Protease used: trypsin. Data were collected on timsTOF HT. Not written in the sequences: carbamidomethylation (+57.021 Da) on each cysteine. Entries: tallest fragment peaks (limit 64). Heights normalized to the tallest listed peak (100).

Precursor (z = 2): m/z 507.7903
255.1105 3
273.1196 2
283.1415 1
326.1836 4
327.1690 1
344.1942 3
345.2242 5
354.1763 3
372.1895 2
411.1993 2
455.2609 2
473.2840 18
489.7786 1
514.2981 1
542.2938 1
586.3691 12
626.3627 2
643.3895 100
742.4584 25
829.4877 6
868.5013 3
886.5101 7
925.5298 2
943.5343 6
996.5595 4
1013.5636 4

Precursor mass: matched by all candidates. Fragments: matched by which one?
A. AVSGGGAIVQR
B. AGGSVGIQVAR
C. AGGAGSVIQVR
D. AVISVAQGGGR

Answer: B

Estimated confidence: 0.99
Peak assignments:
255.1105: b4-H2O
273.1196: b4
344.1942: a5
345.2242: y3
354.1763: b5-H2O
372.1895: b5
411.1993: b6-H2O
473.2840: y4
514.2981: a7
542.2938: b7
586.3691: y5
626.3627: y6-NH3
643.3895: y6
742.4584: y7
829.4877: y8
868.5013: y9-H2O
886.5101: y9
925.5298: y10-H2O
943.5343: y10